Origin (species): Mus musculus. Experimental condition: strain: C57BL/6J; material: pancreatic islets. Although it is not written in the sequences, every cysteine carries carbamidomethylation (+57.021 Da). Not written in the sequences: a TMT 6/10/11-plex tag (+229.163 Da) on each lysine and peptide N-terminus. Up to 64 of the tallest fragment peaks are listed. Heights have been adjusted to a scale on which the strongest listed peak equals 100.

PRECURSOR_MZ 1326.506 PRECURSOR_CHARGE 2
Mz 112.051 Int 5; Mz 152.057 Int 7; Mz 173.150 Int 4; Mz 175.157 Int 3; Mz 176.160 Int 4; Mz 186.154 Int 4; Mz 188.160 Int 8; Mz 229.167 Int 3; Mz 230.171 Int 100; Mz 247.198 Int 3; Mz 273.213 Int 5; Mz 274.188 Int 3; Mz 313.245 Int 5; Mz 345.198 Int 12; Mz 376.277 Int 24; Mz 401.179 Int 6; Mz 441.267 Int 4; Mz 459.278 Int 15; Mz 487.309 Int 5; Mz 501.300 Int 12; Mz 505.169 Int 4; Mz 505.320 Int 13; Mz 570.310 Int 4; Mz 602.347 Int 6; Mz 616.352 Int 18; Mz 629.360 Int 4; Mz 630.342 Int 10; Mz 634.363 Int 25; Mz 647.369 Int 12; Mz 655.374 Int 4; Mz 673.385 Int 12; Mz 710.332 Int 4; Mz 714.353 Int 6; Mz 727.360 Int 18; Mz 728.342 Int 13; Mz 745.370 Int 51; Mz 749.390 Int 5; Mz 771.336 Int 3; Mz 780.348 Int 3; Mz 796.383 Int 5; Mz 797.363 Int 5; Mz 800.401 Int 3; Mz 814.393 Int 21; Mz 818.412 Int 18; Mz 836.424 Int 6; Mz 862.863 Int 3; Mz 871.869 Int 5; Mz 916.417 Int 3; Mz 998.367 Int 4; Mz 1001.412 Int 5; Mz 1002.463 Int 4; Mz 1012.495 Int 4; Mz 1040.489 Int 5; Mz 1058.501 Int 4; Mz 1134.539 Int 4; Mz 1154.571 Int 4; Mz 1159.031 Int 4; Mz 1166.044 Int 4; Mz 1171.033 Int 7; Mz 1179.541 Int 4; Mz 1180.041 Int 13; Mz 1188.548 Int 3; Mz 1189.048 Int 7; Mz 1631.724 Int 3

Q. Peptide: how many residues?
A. Its length is 16 residues.

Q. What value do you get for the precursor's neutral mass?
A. Result 2650.997 Da; calc: (m/z − 1.00728) × 2.

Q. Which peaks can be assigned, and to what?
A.
- 230.171: intact tag
- 345.198: b_1
- 376.277: y_1
- 401.179: int RED
- 487.309: y_2-18
- 501.300: b_2
- 505.320: y_2
- 602.347: a_3
- 616.352: y_3-18
- 630.342: b_3
- 634.363: y_3
- 727.360: b_4-18
- 728.342: b_4-17
- 745.370: b_4
- 749.390: y_4
- 814.393: b_5-98
- 818.412: y_5-98
- 1040.489: b_7-98

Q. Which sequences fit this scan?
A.
1. DREDS[Phospho]PERCS[Phospho]DS[Phospho]DEEK, almost certain, 99%

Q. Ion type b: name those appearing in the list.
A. b1, b2, b3 and b4.

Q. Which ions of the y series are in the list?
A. y1, y2, y3 and y4.

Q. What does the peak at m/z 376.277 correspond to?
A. m/z 376.277 is due to y_1, that is, the last residue (K), charge 1+.

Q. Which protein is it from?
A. Clathrin interactor 1 (Clint1, Q99KN9), residues 231 to 246.